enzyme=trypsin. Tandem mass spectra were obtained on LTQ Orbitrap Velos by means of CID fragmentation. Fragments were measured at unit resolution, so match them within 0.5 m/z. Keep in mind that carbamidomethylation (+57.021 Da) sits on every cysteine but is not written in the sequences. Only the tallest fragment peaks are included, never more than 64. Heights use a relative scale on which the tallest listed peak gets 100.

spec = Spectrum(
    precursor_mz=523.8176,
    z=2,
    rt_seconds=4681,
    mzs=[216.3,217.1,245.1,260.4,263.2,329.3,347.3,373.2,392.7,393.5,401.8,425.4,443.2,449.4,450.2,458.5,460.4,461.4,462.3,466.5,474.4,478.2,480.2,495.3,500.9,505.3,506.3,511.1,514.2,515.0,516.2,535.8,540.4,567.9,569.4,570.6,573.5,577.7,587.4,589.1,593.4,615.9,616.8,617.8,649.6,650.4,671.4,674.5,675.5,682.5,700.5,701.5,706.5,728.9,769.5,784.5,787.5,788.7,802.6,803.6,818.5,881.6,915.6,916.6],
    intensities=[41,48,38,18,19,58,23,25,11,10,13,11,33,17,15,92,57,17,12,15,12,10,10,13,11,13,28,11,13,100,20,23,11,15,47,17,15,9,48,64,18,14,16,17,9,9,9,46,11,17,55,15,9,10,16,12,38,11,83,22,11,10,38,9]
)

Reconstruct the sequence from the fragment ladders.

Precursor: m/z 523.8176; charge: 2+; neutral mass: 1045.621 Da.

y ladder, starting at 19.018 for water plus a proton, read from the C-terminus:
y2 260.4: +241.4 = a gap that could be K/Q + L/I
y3 347.3: +86.9 = S
y4 460.4: +113.1 = L/I
y5 573.5: +113.1 = L/I
y6 674.5: +101.0 = T
y7 802.6: +128.1 = K/Q
y8 915.6: +113.0 = L/I
Going from the last y ion to the whole peptide (MH+): 131.0 = M

b series read N-terminus first; origin at a proton (1.007):
b2 245.1: +244.1 = a gap that could be D + E, or F + P, or L/I + M, or M(+15.99) + P
b3 373.2: +128.1 = K/Q
b4 474.4: +101.2 = T
b5 587.4: +113.0 = L/I
b6 700.5: +113.1 = L/I
b7 787.5: +87.0 = S
Going from the last b ion to the whole peptide (MH+ minus water): 241.1 = a gap that could be K/Q + L/I

Together the steps give ML(K/Q)TLLS<241.4>, with each open stretch written as its mass. L is written for L/I.

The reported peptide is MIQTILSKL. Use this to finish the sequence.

KL weighs 241.179, for the gap of 241.4.
Total: 1045.621 Da calculated, 1045.621 Da from the precursor.

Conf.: 99%
Labelled peaks: {"a2": 217.1, "b2": 245.1, "y2": 260.4, "y3": 347.3, "b3": 373.2, "y7++": 401.8, "y8++ or b8++": 458.5, "y4": 460.4, "y4 13C": 461.4, "b4": 474.4, "p-H2O++": 515.0, "b5-H2O": 569.4, "b5-H2O 13C": 570.6, "y5": 573.5, "b5": 587.4, "y6": 674.5, "y6 13C": 675.5, "b6-H2O": 682.5, "b6": 700.5, "b6 13C": 701.5, "b7-H2O": 769.5, "b7": 787.5, "b7 13C": 788.7, "y7": 802.6, "y7 13C": 803.6, "y8": 915.6, "y8 13C": 916.6}